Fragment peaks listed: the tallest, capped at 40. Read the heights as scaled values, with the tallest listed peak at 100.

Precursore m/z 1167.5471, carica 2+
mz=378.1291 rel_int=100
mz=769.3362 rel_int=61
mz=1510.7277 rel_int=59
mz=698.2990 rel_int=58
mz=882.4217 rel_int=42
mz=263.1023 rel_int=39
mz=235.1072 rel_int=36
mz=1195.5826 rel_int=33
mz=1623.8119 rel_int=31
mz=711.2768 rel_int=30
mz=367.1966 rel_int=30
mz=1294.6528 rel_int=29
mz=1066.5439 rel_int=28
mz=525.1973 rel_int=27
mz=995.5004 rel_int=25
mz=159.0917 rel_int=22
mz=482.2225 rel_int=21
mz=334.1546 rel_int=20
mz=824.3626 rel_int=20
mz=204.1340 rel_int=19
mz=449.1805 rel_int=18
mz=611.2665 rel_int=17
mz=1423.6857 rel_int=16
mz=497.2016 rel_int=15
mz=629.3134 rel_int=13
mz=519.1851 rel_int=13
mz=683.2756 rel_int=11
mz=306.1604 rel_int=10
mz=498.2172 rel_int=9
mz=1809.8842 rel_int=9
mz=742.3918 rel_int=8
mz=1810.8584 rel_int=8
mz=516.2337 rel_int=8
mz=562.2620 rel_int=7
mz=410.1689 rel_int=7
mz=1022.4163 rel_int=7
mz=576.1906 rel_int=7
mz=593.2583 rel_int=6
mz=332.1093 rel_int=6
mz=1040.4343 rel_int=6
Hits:
* DFDFWLSEVEALLASEDYGK, probability 99%
Formula: C108H152N22O36; Precursor error: +2.4 ppm; Matched intensity: 92%; Taxon: Homo sapiens; Precursor neutral mass: 2333.080 Da; Order not fixed by the main ion series: D1-F2, G19-K20
Peak labels:
mz=378.1291 rel_int=100 ann=b3
mz=769.3362 rel_int=61 ann=y7
mz=1510.7277 rel_int=59 ann=y14
mz=698.2990 rel_int=58 ann=y6
mz=882.4217 rel_int=42 ann=y8
mz=263.1023 rel_int=39 ann=b2
mz=235.1072 rel_int=36 ann=a2
mz=1195.5826 rel_int=33 ann=y11
mz=1623.8119 rel_int=31 ann=y15
mz=711.2768 rel_int=30 ann=b5
mz=367.1966 rel_int=30 ann=y3
mz=1294.6528 rel_int=29 ann=y12
mz=1066.5439 rel_int=28 ann=y10
mz=525.1973 rel_int=27 ann=b4
mz=995.5004 rel_int=25 ann=y9
mz=159.0917 rel_int=22 ann=imm. W
mz=482.2225 rel_int=21 ann=y4
mz=334.1546 rel_int=20 ann=internal FW
mz=824.3626 rel_int=20 ann=b6
mz=204.1340 rel_int=19 ann=y2
mz=449.1805 rel_int=18 ann=internal DFW
mz=611.2665 rel_int=17 ann=y5
mz=1423.6857 rel_int=16 ann=y13
mz=497.2016 rel_int=15 ann=a4
mz=629.3134 rel_int=13 ann=n/a
mz=519.1851 rel_int=13 ann=n/a
mz=683.2756 rel_int=11 ann=n/a
mz=306.1604 rel_int=10 ann=internal FW-CO
mz=498.2172 rel_int=9 ann=n/a
mz=1809.8842 rel_int=9 ann=y16
mz=742.3918 rel_int=8 ann=n/a
mz=1810.8584 rel_int=8 ann=n/a
mz=516.2337 rel_int=8 ann=n/a
mz=562.2620 rel_int=7 ann=internal DFWL
mz=410.1689 rel_int=7 ann=internal FDF
mz=1022.4163 rel_int=7 ann=b8-H2O
mz=576.1906 rel_int=7 ann=n/a
mz=593.2583 rel_int=6 ann=y5-H2O
mz=332.1093 rel_int=6 ann=internal SED
mz=1040.4343 rel_int=6 ann=b8

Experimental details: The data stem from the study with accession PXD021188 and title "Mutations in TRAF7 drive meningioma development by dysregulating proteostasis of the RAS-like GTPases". The sample under study is from Homo sapiens. Tryptic digests of meningeal cells; about 3 µg peptides on an Ultimate 3000 RSLCnano with in-house C18 column and 140 min gradient, coupled to a Q Exactive HF; data-dependent top-16 acquisition, positive mode, HCD. The digest was prepared with trypsin. These spectra were measured on Q Exactive HF.